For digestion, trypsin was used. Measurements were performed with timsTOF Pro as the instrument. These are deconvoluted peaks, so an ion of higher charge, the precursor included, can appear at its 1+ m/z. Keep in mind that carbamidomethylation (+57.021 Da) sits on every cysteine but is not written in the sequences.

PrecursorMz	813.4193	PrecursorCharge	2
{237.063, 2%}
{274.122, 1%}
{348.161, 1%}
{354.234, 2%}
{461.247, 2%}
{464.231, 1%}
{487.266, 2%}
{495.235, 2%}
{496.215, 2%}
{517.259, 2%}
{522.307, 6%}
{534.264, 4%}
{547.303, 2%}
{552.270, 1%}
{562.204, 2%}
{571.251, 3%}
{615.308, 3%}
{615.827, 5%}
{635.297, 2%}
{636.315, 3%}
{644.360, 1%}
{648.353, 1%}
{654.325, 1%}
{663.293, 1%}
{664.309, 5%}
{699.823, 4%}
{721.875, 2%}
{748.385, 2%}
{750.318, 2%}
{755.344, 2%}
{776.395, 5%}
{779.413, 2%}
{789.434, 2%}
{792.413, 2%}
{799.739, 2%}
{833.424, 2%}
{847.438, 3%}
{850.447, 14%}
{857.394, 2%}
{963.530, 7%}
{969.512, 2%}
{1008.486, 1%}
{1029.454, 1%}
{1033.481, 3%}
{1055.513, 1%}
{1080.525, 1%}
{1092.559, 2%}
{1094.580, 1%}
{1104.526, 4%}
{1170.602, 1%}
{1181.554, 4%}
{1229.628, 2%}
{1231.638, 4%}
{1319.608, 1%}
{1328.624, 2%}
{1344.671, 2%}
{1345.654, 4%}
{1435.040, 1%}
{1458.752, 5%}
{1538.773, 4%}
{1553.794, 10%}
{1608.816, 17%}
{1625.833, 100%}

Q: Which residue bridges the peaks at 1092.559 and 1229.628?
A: The match is histidine (H): gap 137.069, residue mass 137.059.

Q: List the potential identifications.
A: APLDHELAQEPHLR (confidence 99%)

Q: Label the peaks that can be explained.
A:
522.307: y4
534.264: b5
615.308: y10^2
663.293: b6
664.309: y11-17^2
776.395: b7
779.413: y6
833.424: y7-17
847.438: b8
850.447: y7
963.530: y8
1092.559: y9
1104.526: b10
1229.628: y10
1344.671: y11
1625.833: p

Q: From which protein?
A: Chloride intracellular channel protein 3 (Clic3, Q9D7P7), residues 145 to 158.

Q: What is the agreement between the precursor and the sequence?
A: Error in ppm: -5.0 (calculated m/z 813.4234).